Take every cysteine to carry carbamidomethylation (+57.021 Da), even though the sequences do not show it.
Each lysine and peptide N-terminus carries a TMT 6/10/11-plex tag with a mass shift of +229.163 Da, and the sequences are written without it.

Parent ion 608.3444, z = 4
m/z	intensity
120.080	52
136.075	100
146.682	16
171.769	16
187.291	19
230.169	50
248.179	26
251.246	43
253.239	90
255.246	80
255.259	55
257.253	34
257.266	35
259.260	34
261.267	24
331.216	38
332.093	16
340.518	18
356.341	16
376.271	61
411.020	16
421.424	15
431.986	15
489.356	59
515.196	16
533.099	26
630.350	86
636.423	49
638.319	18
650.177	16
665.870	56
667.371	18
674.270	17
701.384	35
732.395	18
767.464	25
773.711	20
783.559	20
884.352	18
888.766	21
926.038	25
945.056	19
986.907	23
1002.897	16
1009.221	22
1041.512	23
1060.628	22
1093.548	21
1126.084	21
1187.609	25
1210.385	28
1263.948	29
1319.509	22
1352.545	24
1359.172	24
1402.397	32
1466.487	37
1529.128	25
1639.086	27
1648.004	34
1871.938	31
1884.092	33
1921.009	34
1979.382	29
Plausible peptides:
#1 KPEIMSDAAYVMFIK [99%]
Modifications: only the fixed ones; Molecular formula: C104[13C]12H187N20[15N]3O28S2; Mass error: -7.6 ppm; Share of listed intensity explained: 28%; Bond coverage: 7 of 14; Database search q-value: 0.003; Protein match: Hydroxysteroid dehydrogenase-like protein 2 (MGAL_10B011465, A0A8B6BVE0); Protein positions: 222-236; Species: Mytilus galloprovincialis; Stretches of unproven order: K1-D7, Y10-V11
Fragment ions:
mz,ion
120.08,immonium F
136.08,immonium Y
230.17,tag ion
376.27,y1
489.36,y2
630.35,b7(2+)
636.42,y3
665.87,b8(2+)
701.38,b9(2+)
767.46,y4

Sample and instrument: Sampled organism(s): Mytilus galloprovincialis. Experimental condition: material: oocytes; multiplexed conditions: seawater control, DMSO 1.5 M, ethylene glycol 1.5 M, each cryoprotectant with flash freezing or monitored slow freezing; fraction: 7. Digestion protease: trypsin. Instrument = LTQ Orbitrap Elite.